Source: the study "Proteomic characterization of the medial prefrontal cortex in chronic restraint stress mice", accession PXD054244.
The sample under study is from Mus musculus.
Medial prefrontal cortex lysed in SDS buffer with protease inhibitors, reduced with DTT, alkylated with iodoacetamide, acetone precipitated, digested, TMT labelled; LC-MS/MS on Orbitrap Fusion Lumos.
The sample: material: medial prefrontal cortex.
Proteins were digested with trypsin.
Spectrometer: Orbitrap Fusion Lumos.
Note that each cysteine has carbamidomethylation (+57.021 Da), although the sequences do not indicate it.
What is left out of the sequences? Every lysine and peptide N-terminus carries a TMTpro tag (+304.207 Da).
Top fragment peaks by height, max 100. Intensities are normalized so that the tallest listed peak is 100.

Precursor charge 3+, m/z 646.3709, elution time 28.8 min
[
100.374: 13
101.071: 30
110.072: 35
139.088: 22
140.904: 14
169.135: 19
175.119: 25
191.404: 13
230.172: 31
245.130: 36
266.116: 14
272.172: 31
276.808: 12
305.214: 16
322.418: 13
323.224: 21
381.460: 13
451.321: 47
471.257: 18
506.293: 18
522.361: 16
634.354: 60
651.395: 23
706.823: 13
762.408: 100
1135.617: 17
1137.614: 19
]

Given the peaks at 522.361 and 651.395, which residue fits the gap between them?
Gap: 129.034 | Match: glutamate (E) | Residue mass: 129.043

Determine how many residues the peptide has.
A total of 13 residues.

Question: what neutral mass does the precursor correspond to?
The expression (m/z − 1.00728) × 3 evaluates to 1936.091 Da.

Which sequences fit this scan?
1. GSGQQPVSLQEAK (firm)

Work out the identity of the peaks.
451.321 -> y1, 522.361 -> y2, 651.395 -> y3, 506.293 -> b3, 634.354 -> b4, 762.408 -> b5, 101.071 -> Imm-Q, 305.214 -> cleaved tag